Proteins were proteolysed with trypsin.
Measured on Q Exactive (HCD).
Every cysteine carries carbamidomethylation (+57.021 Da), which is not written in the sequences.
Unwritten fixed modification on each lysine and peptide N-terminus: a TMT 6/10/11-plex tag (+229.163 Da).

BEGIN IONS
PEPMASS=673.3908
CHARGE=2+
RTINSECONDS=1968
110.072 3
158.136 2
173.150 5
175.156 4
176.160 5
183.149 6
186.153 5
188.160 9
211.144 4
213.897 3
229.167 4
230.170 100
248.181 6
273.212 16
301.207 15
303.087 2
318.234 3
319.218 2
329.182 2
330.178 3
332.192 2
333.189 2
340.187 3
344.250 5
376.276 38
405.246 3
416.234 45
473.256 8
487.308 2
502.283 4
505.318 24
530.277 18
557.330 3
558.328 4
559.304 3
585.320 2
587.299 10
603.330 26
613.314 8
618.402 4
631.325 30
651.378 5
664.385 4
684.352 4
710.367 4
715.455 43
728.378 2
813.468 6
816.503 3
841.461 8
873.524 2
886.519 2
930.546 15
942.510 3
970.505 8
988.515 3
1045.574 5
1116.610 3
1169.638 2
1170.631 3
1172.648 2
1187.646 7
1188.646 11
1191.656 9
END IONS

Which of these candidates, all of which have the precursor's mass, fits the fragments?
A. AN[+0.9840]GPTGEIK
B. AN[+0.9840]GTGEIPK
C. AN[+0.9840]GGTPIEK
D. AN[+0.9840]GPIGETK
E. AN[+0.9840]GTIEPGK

AN[+0.9840]GGTPIEK, listed as C. Matched fragment ions of the b and y series: 10 for A, 10 for B, 16 for C, 9 for D and 8 for E.

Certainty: 99%
Fragment ions: 376.276 y1, 505.318 y2, 618.402 y3, 715.455 y4, 816.503 y5, 873.524 y6, 930.546 y7, 1045.574 y8, 301.207 b1, 416.234 b2, 473.256 b3, 530.277 b4, 631.325 b5, 728.378 b6, 841.461 b7, 970.505 b8, 487.308 y2-H2O, 613.314 b5-H2O, 710.367 b6-H2O, 273.212 a1, 502.283 a4, 603.330 a5, 813.468 a7, 942.510 a8, 664.385 p-H2O++, 183.149 internal-PI-CO, 211.144 internal-PI, 340.187 internal-PIE, 230.170 cleaved tag